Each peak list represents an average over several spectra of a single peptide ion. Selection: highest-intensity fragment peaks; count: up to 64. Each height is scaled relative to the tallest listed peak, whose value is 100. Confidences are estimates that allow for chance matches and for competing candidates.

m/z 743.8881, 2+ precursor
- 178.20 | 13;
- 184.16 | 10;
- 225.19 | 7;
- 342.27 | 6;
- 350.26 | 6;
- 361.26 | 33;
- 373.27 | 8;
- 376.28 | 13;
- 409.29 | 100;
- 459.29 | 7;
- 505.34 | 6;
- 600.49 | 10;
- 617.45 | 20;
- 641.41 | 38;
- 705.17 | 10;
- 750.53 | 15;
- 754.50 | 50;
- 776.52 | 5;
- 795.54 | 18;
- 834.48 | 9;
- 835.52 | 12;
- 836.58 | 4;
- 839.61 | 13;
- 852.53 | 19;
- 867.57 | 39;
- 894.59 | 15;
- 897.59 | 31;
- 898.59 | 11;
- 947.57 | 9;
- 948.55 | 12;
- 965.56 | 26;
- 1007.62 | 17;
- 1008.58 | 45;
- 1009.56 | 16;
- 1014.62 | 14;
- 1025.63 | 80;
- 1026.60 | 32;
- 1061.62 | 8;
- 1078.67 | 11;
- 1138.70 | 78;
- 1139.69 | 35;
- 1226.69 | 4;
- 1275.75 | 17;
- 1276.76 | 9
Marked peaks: y3 (409.29) | y6 (750.53) | y7 (897.59) | y8 (1025.63) | y9 (1138.70) | y10 (1275.75) | b7 (852.53) | b8 (965.56) | b9 (1078.67) | y4-NH3 (505.34) | y5-H2O (617.45) | y8-H2O (1007.62) | y8-NH3 (1008.58) | b7-H2O (834.48) | b7-NH3 (835.52) | b8-H2O (947.57) | b8-NH3 (948.55) | b9-NH3 (1061.62) | a2 (184.16) | b7-NH3 M+1 (836.58) | y7 M+1 (898.59) | y8-NH3 M+1 (1009.56) | y8 M+1 (1026.60) | y9 M+1 (1139.69) | y10 M+1 (1276.76)
Possible peptides:
  NPHIQFDLIFDK, 99%
Modifications: none; Chemical formula: C70H103N17O19; Theoretical neutral mass: 1485.7616 Da; Matched intensity: 67%; Cleavages seen: 8 of 11; Stretches of unproven order: N1-P2, F10-K12

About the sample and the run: In terms of species, the sample is from Zea mays. Fragmentation: HCD. Fragments were measured at unit resolution, so match them within 0.5 m/z.